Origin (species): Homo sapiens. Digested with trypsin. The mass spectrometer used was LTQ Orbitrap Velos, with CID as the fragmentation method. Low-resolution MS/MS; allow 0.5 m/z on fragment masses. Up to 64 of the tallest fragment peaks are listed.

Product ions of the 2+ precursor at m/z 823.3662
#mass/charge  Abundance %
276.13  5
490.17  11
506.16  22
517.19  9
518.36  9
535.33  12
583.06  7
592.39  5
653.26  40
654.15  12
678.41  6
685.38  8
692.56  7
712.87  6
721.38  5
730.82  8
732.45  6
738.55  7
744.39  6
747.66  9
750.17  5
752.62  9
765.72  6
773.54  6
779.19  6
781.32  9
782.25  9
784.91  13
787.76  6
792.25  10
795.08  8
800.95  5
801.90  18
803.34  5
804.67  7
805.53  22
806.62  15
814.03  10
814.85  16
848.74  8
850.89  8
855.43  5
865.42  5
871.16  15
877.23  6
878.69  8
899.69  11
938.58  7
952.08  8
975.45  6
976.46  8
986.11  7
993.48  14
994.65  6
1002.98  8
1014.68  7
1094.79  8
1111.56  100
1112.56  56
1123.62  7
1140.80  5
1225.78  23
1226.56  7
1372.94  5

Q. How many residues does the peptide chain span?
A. 14 residues long.

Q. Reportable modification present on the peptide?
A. No, nothing to report.

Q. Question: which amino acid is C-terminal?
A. Glutamate (E).

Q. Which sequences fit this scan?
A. SADFNPDFVFTEKE
Conf.: high, 99%

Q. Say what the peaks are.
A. 1111.56 [y9], 1112.56 [y9 isotope], 653.26 [y5], 1225.78 [y10], 506.16 [y4], 993.48 [b9], 535.33 [b5], 654.15 [y5 isotope], 899.69 [y7], 517.19 [b5-H2O], 752.62 [y6], 976.46 [b9-NH3], 1123.62 [b10-NH3], 1014.68 [y8], 975.45 [b9-H2O], 994.65 [b9 isotope], 1372.94 [y11], 276.13 [y2], 1140.80 [b10]

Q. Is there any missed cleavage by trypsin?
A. Yes: after K13 (1 in all).

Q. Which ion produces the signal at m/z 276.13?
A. Ion: y2. m/z: 276.13. Corresponds to the last 2 residues (KE), charge 1+.

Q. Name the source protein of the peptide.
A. Probable ATP-dependent RNA helicase DDX27 (DDX27, Q96GQ7), residues 48 to 61.

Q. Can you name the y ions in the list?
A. y2, y4, y5, y6, y7, y8, y9, y10 and y11.